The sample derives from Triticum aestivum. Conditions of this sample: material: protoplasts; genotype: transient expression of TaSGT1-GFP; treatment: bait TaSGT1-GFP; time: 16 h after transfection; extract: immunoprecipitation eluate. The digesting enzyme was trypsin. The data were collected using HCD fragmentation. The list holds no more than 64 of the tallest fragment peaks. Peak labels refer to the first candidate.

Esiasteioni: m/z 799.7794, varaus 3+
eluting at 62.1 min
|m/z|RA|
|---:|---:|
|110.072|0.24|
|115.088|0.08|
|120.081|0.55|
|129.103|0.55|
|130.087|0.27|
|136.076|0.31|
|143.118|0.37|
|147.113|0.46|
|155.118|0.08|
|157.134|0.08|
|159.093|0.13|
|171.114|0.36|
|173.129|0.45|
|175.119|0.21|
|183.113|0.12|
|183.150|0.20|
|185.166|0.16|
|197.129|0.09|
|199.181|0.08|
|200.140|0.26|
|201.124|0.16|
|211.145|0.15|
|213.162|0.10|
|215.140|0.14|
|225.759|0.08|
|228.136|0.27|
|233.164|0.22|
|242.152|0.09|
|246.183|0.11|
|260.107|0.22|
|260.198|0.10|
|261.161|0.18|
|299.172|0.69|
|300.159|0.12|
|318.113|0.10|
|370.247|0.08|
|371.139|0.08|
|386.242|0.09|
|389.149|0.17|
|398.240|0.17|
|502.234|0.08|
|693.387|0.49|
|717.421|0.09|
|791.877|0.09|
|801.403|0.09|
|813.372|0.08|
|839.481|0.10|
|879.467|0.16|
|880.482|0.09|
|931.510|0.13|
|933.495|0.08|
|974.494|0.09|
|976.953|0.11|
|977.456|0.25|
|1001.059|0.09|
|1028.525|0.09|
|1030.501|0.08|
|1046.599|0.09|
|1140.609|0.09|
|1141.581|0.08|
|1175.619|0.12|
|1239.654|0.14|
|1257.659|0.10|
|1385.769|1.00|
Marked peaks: y1 +K (147.113), y2 +V (246.183), y6 (717.421), y8 +TD (933.495), y9 +L (1046.599), y10 +E (1175.619), y12 +PI (1385.769), y12++ (693.387), y16++ (879.467), b2 +AV (171.114), b3 +Q (299.172), b4 +V (398.240), y1-H2O (129.103), y1-NH3 (130.087), y4-NH3++ (215.140), a2 (143.118), a4 (370.247), internal GMA (260.107), internal EGM (318.113), internal EGMA (389.149)
Peptide candidates:
1. AVQVLEGMAIPIELTDRDSLVK (strong, 90%)
PTMs: none | Elemental formula: C105H181N27O34S | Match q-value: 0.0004 | Measured neutral mass: 2396.316 Da